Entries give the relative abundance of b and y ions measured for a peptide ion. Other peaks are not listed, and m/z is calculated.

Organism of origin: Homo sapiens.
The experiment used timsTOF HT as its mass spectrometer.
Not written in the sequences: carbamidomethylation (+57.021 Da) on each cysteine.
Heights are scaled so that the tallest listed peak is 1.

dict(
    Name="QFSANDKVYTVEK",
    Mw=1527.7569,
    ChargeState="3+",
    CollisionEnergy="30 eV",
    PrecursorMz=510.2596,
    mz=np.array([276.16,476.27,548.29,583.81,627.31,627.32,639.33,663.27,700.86,738.40,791.37,1166.61]),
    ab=np.array([0.64,0.39,1.00,0.76,0.84,0.52,0.22,0.25,0.66,0.34,0.26,0.40]),
    annotation=["y2","y4","y9^2+","y10^2+","b11^2+","y11^2+","y5","b6","y12^2+","y6","b7","y10"]
)

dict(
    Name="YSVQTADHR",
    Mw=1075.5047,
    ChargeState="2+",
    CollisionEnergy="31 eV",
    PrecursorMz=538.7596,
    mz=np.array([312.18,427.20,498.24,599.29,727.35,826.42,913.45]),
    ab=np.array([0.56,0.77,0.75,1.00,0.54,0.44,0.31]),
    annotation=["y2","y3","y4","y5","y6","y7","y8"]
)

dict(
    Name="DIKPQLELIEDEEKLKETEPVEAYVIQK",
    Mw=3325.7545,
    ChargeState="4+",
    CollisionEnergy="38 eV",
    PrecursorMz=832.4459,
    mz=np.array([475.27,523.80,721.42,824.45,850.47,937.54,1141.09,1252.16]),
    ab=np.array([0.58,0.41,0.59,0.54,0.91,0.23,0.66,1.00]),
    annotation=["y8^2+","y9^2+","y6","b7","y7","b8","b19^2+","y21^2+"]
)

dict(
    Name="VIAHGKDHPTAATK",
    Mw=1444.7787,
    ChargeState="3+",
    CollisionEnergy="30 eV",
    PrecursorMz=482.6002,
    mz=np.array([213.16,248.16,294.67,319.20,390.23,491.28,513.27,581.80,588.34,599.82,617.32,725.39,840.42]),
    ab=np.array([0.67,0.52,0.62,0.39,0.51,0.32,0.45,1.00,0.34,0.42,0.37,0.33,0.19]),
    annotation=["b2","y2","y6^2+","y3","y4","y5","y10^2+","y11^2+","y6","b12^2+","y12^2+","y7","y8"]
)

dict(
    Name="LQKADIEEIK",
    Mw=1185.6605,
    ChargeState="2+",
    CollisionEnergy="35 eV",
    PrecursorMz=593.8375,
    mz=np.array([242.15,260.20,441.28,556.31,631.37,746.39,798.44,817.43,927.48,945.53]),
    ab=np.array([0.57,0.72,0.24,0.24,0.31,0.28,0.25,1.00,0.48,0.56]),
    annotation=["b2","y2","b4","b5","y5","y6","b7","y7","b8","y8"]
)

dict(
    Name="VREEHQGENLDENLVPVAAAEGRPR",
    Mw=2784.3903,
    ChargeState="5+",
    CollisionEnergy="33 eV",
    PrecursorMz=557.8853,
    mz=np.array([272.17,414.23,418.70,485.29,512.29,514.26,540.25,596.79,614.34,651.32,654.30,685.37,718.82,756.41,775.85,779.38,827.45,832.39,965.44]),
    ab=np.array([0.36,1.00,0.50,0.28,0.39,0.19,0.56,0.51,0.31,0.91,0.50,0.52,0.32,0.44,0.40,0.25,0.40,0.62,0.59]),
    annotation=["y2","y8^2+","b7^2+","y4","y10^2+","b4","b9^2+","b10^2+","y5","b5","b11^2+","y6","b12^2+","y7","b13^2+","b6","y8","b14^2+","b8"]
)

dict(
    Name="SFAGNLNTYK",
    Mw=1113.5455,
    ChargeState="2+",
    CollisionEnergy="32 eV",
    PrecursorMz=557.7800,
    mz=np.array([525.27,590.29,638.35,752.39,809.42,880.45]),
    ab=np.array([0.46,0.82,0.64,0.44,0.56,1.00]),
    annotation=["y4","b6","y5","y6","y7","y8"]
)

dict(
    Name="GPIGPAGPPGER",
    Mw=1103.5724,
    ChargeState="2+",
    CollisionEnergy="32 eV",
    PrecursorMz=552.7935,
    mz=np.array([325.19,458.24,555.29,780.40,837.42,950.51]),
    ab=np.array([1.00,0.36,0.88,0.42,0.51,0.48]),
    annotation=["b4","y4","y5","y8","y9","y10"]
)

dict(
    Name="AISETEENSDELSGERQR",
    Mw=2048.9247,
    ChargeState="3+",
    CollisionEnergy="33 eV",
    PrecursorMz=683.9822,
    mz=np.array([487.75,545.27,588.78,645.81,774.85,825.37,889.89,933.41,974.50]),
    ab=np.array([0.38,0.76,0.82,0.66,0.88,0.30,1.00,0.64,0.80]),
    annotation=["y8^2+","y9^2+","y10^2+","y11^2+","y13^2+","y14^2+","y15^2+","y16^2+","y8"]
)

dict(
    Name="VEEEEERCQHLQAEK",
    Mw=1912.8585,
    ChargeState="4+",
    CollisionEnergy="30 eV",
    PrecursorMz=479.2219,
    mz=np.array([347.19,363.20,475.25,585.30,588.34,714.34,725.39,778.86,843.38]),
    ab=np.array([0.96,0.45,0.58,1.00,0.46,0.58,0.67,0.92,0.56]),
    annotation=["y3","y6^2+","y4","y9^2+","y5","y11^2+","y6","y12^2+","y13^2+"]
)